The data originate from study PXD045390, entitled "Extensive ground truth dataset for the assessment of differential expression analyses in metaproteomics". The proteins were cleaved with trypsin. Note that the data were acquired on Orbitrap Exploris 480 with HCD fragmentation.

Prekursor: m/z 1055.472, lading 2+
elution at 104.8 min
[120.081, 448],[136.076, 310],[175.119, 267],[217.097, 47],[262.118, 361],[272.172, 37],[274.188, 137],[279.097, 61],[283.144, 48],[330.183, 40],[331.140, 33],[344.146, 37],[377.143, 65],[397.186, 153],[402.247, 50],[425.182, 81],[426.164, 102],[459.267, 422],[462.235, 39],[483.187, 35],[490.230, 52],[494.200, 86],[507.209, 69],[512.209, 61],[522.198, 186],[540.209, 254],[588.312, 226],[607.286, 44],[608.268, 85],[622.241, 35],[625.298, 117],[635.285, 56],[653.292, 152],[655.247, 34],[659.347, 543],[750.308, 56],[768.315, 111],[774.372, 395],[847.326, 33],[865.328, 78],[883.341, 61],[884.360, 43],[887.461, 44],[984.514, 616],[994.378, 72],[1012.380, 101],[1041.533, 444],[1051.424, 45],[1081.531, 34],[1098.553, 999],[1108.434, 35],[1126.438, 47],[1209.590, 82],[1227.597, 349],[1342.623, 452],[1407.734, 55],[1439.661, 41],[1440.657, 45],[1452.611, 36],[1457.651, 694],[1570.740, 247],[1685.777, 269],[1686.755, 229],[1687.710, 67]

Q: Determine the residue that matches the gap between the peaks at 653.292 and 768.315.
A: A difference of 115.023 is observed; it matches aspartate (D), residue mass 115.027.

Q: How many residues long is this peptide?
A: 20 amino acid residues.

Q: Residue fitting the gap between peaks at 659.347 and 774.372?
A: A gap of 115.025 fits aspartate (D), residue mass 115.027.

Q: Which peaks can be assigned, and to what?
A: 120.08 [imm. F], 136.08 [imm. Y], 175.12 [y1], 262.12 [b3], 274.19 [y2], 279.10 [int. YD], 344.15 [int. DLD], 397.19 [a4], 402.25 [y3], 425.18 [b4], 426.16 [int. FYD], 459.27 [y4], 483.19 [int. GFYD], 507.21 [int. YDLD], 522.20 [b5-H2O], 540.21 [b5], 588.31 [y5], 625.30 [a6], 635.29 [b6-H2O], 653.29 [b6], 659.35 [y6], 750.31 [b7-H2O], 768.32 [b7], 774.37 [y7], 865.33 [b8-H2O], 883.34 [b8], 887.46 [y8], 984.51 [y9], 994.38 [b9-H2O], 1012.38 [b9], 1041.53 [y10], 1081.53 [y11-NH3], 1098.55 [y11], 1108.43 [b11-H2O], 1126.44 [b11], 1209.59 [y12-H2O], 1227.60 [y12], 1342.62 [y13], 1439.66 [y14-H2O], 1440.66 [y14-H2O iso1], 1457.65 [y14], 1570.74 [y15], 1685.78 [y16]

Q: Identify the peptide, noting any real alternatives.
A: {"GGFYDLDDEGGPLDAEGQVR": "secure"}